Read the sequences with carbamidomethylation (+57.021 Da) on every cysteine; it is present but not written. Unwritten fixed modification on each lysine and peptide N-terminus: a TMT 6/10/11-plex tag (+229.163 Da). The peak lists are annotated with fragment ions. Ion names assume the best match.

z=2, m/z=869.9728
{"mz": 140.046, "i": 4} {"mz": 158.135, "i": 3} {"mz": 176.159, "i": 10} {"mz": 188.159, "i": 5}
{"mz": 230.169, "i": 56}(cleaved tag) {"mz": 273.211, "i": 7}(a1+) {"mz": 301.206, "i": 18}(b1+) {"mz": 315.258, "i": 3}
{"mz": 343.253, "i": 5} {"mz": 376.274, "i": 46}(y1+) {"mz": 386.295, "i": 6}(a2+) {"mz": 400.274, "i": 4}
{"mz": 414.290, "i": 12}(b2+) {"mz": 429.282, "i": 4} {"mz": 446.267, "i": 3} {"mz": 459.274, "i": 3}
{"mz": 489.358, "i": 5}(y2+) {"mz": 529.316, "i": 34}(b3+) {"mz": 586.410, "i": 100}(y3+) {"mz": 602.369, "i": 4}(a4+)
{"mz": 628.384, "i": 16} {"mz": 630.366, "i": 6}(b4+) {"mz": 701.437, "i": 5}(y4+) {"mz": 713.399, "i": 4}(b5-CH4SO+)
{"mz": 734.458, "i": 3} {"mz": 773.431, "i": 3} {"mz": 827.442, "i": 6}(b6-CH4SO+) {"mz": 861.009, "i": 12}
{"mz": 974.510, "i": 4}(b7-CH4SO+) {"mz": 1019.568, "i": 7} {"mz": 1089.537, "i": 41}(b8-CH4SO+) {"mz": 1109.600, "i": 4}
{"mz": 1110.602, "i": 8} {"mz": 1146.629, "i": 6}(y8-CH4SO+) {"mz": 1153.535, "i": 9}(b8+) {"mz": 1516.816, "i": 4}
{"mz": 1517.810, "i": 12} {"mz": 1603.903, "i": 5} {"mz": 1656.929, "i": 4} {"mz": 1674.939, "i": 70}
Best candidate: ALDTM(+15.99)NFDPIK
Confidence: 0.99
Mods: oxidation on M5
Chemical formula: C72[13C]8H129N15[15N]2O23S
Calculated monoisotopic mass: 1737.9377 Da
Bond coverage: 8 of 10
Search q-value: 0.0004
Protein match: Polyadenylate-binding protein (NEMVEDRAFT_v1g230864, A7SSV8)
Species: Nematostella vectensis
Neutral mass: 1737.931 Da
Order taken from the database: M5-F7

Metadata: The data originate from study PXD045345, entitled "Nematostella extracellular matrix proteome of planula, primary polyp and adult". Derived from Nematostella vectensis. Conditions of this sample: material: decellularized mesoglea (extracellular matrix). The peptides result from digestion with trypsin. For these measurements the instrument was Q Exactive.